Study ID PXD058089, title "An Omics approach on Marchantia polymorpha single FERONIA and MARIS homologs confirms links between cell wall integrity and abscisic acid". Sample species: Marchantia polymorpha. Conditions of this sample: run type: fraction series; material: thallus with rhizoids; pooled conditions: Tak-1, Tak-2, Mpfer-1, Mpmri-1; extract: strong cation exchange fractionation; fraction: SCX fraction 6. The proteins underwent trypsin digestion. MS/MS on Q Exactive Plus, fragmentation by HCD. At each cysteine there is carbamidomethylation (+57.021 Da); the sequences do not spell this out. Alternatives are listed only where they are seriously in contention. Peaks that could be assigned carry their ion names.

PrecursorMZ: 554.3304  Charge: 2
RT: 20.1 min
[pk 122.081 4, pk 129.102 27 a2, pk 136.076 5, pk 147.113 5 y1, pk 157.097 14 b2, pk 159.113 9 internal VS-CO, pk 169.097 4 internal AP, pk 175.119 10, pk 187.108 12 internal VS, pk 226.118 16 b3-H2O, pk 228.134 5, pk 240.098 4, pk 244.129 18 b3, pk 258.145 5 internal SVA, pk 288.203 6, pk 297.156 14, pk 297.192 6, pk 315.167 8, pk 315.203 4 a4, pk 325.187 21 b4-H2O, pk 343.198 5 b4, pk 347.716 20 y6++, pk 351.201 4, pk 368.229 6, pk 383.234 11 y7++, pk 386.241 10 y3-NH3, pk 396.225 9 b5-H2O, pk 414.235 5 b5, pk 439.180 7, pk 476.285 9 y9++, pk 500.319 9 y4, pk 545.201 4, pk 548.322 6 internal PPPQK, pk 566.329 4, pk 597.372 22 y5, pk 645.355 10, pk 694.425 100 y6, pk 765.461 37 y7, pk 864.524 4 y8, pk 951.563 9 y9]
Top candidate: GVSVAPPPQKK [near certain]
Modifications: none
Calculated monoisotopic mass: 1106.6448 Da
Share of listed intensity explained: 80%
Cleavages seen: 7 of 10
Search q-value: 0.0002
Taxon: Marchantia polymorpha
Measured neutral mass: 1106.646 Da
Residues the ladder does not order: G1-V2, P8-K10